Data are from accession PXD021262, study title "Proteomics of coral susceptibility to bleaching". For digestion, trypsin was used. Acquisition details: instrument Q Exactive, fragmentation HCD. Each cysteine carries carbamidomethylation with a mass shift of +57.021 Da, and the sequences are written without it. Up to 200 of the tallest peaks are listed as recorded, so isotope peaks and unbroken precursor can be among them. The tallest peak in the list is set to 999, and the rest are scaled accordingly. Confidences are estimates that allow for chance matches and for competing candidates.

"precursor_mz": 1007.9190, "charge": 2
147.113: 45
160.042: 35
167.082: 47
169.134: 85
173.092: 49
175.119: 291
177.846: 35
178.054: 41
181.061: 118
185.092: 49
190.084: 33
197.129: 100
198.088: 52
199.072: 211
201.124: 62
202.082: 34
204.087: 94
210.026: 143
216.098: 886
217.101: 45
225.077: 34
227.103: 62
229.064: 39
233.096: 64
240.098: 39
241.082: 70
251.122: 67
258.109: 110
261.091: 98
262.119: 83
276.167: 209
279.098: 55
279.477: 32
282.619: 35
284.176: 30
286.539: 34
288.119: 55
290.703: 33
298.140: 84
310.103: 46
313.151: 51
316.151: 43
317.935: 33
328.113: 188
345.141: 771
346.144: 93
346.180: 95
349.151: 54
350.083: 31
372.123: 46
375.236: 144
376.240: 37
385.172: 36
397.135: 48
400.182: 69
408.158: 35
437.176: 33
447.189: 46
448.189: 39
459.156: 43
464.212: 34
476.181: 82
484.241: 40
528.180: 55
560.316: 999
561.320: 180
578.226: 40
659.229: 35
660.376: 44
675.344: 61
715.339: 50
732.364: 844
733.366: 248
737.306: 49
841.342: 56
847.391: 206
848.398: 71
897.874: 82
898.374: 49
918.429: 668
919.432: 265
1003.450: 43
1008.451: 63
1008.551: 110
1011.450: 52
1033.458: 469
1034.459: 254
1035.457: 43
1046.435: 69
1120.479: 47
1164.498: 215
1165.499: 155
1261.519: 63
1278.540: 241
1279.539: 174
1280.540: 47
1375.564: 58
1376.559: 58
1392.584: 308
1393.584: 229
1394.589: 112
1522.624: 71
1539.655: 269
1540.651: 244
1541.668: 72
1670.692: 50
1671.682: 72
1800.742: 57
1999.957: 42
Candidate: SQEMFNNMDADGDGQVTR 0.99
Formula: C79H123N25O33S2
Matched intensity: 77%
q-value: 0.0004
Measured neutral mass: 2013.823 Da
Order not fixed by the main ion series: S1-Q2, G14-Q15
Fragment matches:
mz,ion
175.119,y1
198.088,b2-18
199.072,b2-17
201.124,int. VT
216.098,b2
217.101,b2+i
233.096,int. EM-28
240.098,int. QE-18
258.109,int. QE
261.091,int. EM
262.119,int. FN
276.167,y2
328.113,b3-17
345.141,b3
346.144,b3+i
375.236,y3
376.240,y3+i
400.182,int. DGQV
408.158,int. EMF
448.189,a4
459.156,b4-17
476.181,b4
560.316,y5
561.320,y5+i
675.344,y6
715.339,y7-17
732.364,y7
733.366,y7+i
847.391,y8
848.398,y8+i
918.429,y9
919.432,y9+i
1033.458,y10
1034.459,y10+i
1035.457,y10+2i
1164.498,y11
1165.499,y11+i
1261.519,y12-17
1278.540,y12
1279.539,y12+i
1280.540,y12+2i
1375.564,y13-17
1376.559,y13-17+i
1392.584,y13
1393.584,y13+i
1394.589,y13+2i
1522.624,y14-17
1539.655,y14
1540.651,y14+i
1670.692,y15
1671.682,y15+i